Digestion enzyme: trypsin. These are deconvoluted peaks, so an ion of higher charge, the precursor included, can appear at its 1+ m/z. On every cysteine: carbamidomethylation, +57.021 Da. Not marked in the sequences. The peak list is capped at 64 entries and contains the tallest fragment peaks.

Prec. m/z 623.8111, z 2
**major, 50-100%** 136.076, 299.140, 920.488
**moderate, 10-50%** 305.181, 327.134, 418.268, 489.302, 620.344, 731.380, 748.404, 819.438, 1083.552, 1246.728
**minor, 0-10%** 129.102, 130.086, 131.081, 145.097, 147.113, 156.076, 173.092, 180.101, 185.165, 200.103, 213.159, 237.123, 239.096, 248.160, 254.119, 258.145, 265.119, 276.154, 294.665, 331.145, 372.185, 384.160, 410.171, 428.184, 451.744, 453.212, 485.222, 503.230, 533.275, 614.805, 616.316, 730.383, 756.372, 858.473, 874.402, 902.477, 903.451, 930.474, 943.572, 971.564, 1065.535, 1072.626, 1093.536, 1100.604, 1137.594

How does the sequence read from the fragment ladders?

Precursor m/z 623.8111, charge 2+, neutral mass 1245.608 Da.

y ladder (C-terminus first), start = water + proton (19.018):
y1 147.113: +128.095 = K
y2 248.160: +101.047 = T
y3 305.181: +57.021 = G
y4 418.268: +113.087 = L/I
y5 489.302: +71.034 = A
y6 620.344: +131.042 = M
y7 748.404: +128.060 = Q
y8 819.438: +71.034 = A
y9 920.488: +101.050 = T
y10 1083.552: +163.064 = Y
From the last y ion up to MH+: 163.06 = Y

b series, read from the N-terminus, beginning at a proton (1.007):
b2 327.134: +326.127 = tentatively Y + Y
b3 428.184: +101.050 = T

The spectrum matches YYTAQMALGTK, whose calculated mass is 1245.606 Da. Caveat: nothing in these steps tells L from I.

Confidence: very strong, 99%
Fragment matches:
147.113	y(1)
248.160	y(2)
305.181	y(3)
418.268	y(4)
489.302	y(5)
620.344	y(6)
748.404	y(7)
819.438	y(8)
920.488	y(9)
1083.552	y(10)
327.134	b(2)
428.184	b(3)
129.102	y(1)-H2O
130.086	y(1)-NH3
730.383	y(7)-H2O
731.380	y(7)-NH3
902.477	y(9)-H2O
903.451	y(9)-NH3
451.744	y(9)-H2O++
1065.535	y(10)-H2O
533.275	y(10)-H2O++
410.171	b(3)-H2O
299.140	a(2)
614.805	precursor-H2O++
145.097	int TA-CO
173.092	int TA
200.103	int AQ
237.123	int YT-CO
265.119	int YT
331.145	int AQM
136.076	imm. Y